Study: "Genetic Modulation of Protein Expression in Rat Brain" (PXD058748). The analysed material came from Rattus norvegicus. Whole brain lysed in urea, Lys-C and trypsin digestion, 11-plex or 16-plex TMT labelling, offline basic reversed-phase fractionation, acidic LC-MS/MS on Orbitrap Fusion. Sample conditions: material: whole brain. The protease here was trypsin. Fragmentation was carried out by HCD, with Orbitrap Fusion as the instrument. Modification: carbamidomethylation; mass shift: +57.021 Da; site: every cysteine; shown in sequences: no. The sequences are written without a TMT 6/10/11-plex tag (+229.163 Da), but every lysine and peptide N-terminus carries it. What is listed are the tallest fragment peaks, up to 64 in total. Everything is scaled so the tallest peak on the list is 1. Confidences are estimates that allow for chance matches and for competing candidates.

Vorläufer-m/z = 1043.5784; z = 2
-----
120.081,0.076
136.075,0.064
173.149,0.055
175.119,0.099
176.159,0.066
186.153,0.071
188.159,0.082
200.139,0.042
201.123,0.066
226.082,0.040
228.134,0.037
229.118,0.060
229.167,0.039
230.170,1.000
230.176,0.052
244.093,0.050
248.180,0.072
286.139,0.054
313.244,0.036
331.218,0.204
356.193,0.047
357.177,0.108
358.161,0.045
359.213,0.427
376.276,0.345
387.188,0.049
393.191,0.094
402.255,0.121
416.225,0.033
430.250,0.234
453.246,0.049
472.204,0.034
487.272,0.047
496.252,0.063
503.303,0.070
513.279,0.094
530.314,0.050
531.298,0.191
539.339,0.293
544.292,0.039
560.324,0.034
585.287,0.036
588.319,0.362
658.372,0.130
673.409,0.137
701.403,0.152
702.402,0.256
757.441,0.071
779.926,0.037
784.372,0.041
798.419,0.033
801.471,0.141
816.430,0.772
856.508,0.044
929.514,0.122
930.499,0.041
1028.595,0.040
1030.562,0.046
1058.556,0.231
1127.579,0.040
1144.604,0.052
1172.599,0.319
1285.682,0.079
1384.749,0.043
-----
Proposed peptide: EATGIDLENIVYYK [almost certain, 99%]
Molecular formula: C90[13C]8H154N18[15N]2O29 | Theoretical neutral mass: 2085.1400 Da | Error: +1.1 ppm | Backbone bonds with an ion: 13 of 13 | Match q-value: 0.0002 | From protein: F-actin monooxygenase (Mical3, A0A8I6A4K7) | Precursor neutral mass: 2085.142 Da | Stretches of unproven order: none
Fragment ions: 230.17 (tag ion), 816.43 (b6), 359.21 (b1), 588.32 (b4), 376.28 (y1), 1172.60 (b9), 539.34 (y2), 702.40 (y3), 430.25 (b2), 1058.56 (b8), 331.22 (a1), 531.30 (b3), 701.40 (b5), 801.47 (y4), 673.41 (a5), 929.51 (b7), 402.26 (a2), 357.18 (int. LEN), 1285.68 (b10), 503.30 (a3), 201.12 (int. ID-CO), 136.08 (immonium Y), 229.12 (int. ID), 286.14 (int. GID), 1144.60 (a9), 244.09 (int. EN), 387.19 (int. TGID), 1030.56 (a8), 358.16 (int. DLE), 1384.75 (b11), 200.14 (int. NI-CO), 1028.60 (y6), 226.08 (int. EN-H2O), 228.13 (int. NI), 560.32 (a4), 472.20 (int. DLEN), 798.42 (b6-H2O)